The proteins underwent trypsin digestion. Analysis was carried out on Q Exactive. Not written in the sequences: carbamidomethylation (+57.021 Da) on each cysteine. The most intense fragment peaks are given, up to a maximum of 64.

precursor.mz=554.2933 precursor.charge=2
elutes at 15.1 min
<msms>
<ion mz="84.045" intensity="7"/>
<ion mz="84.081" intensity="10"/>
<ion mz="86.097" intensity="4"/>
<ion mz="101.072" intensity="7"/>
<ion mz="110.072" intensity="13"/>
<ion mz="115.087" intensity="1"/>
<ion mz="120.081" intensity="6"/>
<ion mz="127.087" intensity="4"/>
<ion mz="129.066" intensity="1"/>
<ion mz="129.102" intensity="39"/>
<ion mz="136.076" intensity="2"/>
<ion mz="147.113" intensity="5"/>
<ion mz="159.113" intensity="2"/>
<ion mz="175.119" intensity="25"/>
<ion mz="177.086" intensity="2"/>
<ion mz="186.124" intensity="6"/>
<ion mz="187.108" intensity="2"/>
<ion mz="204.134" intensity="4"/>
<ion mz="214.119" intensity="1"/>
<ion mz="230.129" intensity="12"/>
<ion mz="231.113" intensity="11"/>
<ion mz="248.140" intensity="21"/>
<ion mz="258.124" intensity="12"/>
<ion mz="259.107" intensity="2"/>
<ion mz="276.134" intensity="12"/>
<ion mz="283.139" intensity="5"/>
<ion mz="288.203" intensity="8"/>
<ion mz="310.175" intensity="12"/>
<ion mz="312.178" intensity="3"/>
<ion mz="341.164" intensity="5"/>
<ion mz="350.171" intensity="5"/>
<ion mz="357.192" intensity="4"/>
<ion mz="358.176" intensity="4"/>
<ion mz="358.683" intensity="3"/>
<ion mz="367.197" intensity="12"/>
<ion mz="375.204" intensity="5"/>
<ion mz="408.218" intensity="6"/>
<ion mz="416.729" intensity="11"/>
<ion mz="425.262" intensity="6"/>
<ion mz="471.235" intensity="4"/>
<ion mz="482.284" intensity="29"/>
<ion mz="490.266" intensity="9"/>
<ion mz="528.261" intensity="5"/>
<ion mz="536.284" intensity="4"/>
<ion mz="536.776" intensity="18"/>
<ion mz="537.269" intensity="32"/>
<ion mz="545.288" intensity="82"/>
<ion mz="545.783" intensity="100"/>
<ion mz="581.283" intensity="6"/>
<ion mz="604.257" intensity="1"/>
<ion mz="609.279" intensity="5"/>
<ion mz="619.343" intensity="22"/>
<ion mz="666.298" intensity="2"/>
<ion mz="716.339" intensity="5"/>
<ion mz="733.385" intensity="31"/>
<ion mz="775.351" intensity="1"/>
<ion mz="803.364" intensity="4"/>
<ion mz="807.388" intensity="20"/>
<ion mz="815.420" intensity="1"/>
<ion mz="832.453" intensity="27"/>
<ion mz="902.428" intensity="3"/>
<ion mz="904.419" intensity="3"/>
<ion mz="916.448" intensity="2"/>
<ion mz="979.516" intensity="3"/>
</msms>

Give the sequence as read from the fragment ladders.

For precursor m/z 554.2933 and charge 2+: neutral mass 1106.572 Da.

Start at 19.018 (water plus a proton) and follow the y series from the C-terminus:
y1 175.119: +156.101 = R
y2 288.203: +113.084 = L/I
y3 425.262: +137.059 = H
y4 482.284: +57.022 = G
y5 619.343: +137.059 = H
y6 733.385: +114.042 = N
y7 832.453: +99.068 = V
y8 979.516: +147.063 = F
Final y -> MH+: 128.06 = Q

Reading the b ions from the N-terminus, with a proton (1.007) as the start:
b2 276.134: +275.127 = a gap (could be F + Q, or K + M(+15.99), in either order)
b3 375.204: +99.070 = V

The matched sequence, QFVNHGHIR, has a theoretical mass of 1106.573 Da. The mass differences alone cannot distinguish L from I.

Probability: 99%
Assigned peaks: 175.119 (y1 +R) | 288.203 (y2 +I) | 425.262 (y3 +H) | 482.284 (y4 +G) | 619.343 (y5 +H) | 310.175 (y5^2) | 733.385 (y6 +N) | 367.197 (y6^2) | 832.453 (y7 +V) | 416.729 (y7^2) | 979.516 (y8 +F) | 490.266 (y8^2) | 276.134 (b2 +QF) | 375.204 (b3 +V) | 358.683 (y6-NH3^2) | 815.420 (y7-NH3) | 408.218 (y7-NH3^2) | 258.124 (b2-H2O) | 259.107 (b2-NH3) | 357.192 (b3-H2O) | 358.176 (b3-NH3) | 471.235 (b4-H2O) | 609.279 (b5-NH3) | 666.298 (b6-NH3) | 803.364 (b7-NH3) | 916.448 (b8-NH3) | 101.072 (a1) | 248.140 (a2) | 545.288 (parent-H2O^2) | 545.783 (parent-NH3^2) | 186.124 (internal VN-CO) | 214.119 (internal VN) | 84.045 (imm. Q-NH3) | 86.097 (imm. L/I) | 110.072 (imm. H) | 120.081 (imm. F)